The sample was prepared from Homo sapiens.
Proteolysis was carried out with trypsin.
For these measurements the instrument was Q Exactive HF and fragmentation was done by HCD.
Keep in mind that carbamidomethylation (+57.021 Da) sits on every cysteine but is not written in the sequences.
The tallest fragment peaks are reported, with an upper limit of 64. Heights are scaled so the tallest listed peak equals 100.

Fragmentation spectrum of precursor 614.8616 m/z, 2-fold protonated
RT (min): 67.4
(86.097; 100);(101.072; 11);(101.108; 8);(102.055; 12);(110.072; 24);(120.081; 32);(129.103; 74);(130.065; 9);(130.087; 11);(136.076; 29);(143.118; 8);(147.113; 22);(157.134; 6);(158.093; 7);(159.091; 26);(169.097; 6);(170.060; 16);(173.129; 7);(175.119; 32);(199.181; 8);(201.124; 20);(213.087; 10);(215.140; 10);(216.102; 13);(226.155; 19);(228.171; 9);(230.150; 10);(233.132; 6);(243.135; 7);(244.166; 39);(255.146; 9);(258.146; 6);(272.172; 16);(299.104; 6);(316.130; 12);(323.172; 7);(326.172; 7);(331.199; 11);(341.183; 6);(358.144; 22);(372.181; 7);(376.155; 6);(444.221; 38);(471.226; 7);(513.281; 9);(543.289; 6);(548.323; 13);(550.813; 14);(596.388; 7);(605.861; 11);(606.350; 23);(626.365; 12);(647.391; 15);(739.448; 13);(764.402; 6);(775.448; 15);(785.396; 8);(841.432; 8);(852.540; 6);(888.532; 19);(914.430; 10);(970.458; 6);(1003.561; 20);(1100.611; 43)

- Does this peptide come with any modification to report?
  Negative.

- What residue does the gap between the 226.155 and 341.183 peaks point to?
  With a residue mass of 115.027, aspartate (D) matches the gap of 115.028.

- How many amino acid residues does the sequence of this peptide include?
  Residue count: 10.

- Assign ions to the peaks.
  86.097 immonium L/I, 101.072 immonium Q, 101.108 a1, 136.076 immonium Y, 158.093 y1-17, 175.119 y1, 213.087 internal-PD, 226.155 b2, 255.146 y2-17, 272.172 y2, 323.172 b3-18, 326.172 internal-PDL, 341.183 b3, 548.323 y4, 550.813 y9(2+), 606.350 precursor-17(2+), 647.391 y5, 775.448 y6, 888.532 y7, 1003.561 y8, 1100.611 y9

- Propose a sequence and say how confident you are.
  KPDLQVYLPR
Estimated probability: 99%
Alternatives: nothing close